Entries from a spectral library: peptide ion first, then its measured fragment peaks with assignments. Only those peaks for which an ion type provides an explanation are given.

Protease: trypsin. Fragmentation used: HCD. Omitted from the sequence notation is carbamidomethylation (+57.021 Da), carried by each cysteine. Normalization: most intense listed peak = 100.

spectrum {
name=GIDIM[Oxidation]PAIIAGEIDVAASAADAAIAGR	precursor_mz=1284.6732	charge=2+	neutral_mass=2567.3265
MZ,Intensity,label
175.120,15,y1+
232.141,24,y2+
286.142,22,b3+
303.178,17,y3+
399.231,17,b4+
558.340,65,y6+
902.467,21,y10+
1258.637,25,y14+
1557.778,79,y17+
1628.817,96,y18+
1741.891,100,y19+
1854.994,24,y20+
2023.090,60,y22+
}
Estimated confidence: 99%

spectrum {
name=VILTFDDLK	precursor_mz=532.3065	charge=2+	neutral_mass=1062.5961
MZ,Intensity,label
147.112,13,y1+
185.165,100,a2+
187.145,15,LT-CO internal
197.128,6,LT-H2O internal
201.124,11,DL-CO internal
213.159,42,b2+
215.138,32,LT internal
221.128,7,TF-CO internal
229.118,6,DL internal
249.123,7,TF internal
260.197,25,y2+
328.223,8,ILT internal
364.150,6,TFD internal
375.224,13,y3+
378.128,14,FDD internal
479.176,14,TFDD internal
490.248,11,y4+
637.317,26,y5+
738.366,45,y6+
833.446,8,y7-H2O+
851.449,78,y7+
964.532,7,y8+
}
Estimated confidence: 99%

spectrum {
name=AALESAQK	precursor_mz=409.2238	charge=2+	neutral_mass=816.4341
MZ,Intensity,label
143.081,39,b2+
147.112,50,y1+
157.133,27,AL-CO internal
159.076,5,SA internal
185.127,7,AL internal
215.138,22,LE-CO internal
243.133,21,LE internal
256.164,5,b3+
257.161,11,y2-H2O+
258.143,27,y2-NH3+
275.171,15,y2+
287.135,12,SAQ internal
338.187,12,y6++
346.209,16,y3+
433.239,81,y4+
544.271,25,y5-H2O+
562.281,100,y5+
675.365,99,y6+
746.403,29,y7+
}
Estimated confidence: 99%